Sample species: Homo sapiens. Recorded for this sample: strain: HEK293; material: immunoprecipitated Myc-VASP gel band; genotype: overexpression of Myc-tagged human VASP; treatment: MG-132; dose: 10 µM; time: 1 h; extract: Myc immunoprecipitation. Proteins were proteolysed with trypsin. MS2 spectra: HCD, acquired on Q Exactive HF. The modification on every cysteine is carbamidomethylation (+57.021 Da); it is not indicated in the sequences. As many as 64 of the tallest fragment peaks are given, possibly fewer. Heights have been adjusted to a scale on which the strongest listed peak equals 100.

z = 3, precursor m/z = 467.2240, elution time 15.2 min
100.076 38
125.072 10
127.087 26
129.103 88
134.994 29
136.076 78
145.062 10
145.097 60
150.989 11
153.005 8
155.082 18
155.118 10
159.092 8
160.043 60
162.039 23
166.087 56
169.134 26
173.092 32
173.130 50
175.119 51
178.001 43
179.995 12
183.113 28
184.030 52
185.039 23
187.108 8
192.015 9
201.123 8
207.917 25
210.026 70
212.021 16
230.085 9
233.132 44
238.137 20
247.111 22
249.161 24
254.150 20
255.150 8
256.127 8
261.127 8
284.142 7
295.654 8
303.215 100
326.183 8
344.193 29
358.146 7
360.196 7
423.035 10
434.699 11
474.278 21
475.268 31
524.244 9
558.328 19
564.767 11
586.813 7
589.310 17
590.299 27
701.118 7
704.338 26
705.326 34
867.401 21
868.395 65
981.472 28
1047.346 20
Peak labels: y(1) +R at 175.119 | y(2) +K at 303.215 | y(4) +GN(+0.98) at 475.268 | y(4)++ at 238.137 | y(5) +D at 590.299 | y(5)++ at 295.654 | y(6) +D at 705.326 | y(7) +Y at 868.395 | y(7)++ at 434.699 | y(8) +L at 981.472 | y(9)++ +M(+15.99) at 564.767 | b(2) +AT at 173.092 | b(2)-H2O at 155.082 | b(3)-H2O at 254.150 | a(2) at 145.097 | Imm-Y at 136.076
Assignment: ATVM(+15.99)LYDDGN(+0.98)KR [firm, 98%]
Elemental formula: C58H94N16O22S; Precursor error: +3.7 ppm; Cleavages seen: 9 of 11; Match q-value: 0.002; Protein match: Vasodilator-stimulated phosphoprotein (VASP, P50552); Position in protein: 11-22; Protein's organism: Homo sapiens; Precursor neutral mass: 1398.650 Da; Residues whose order the peaks leave open: A1-T2, G9-N10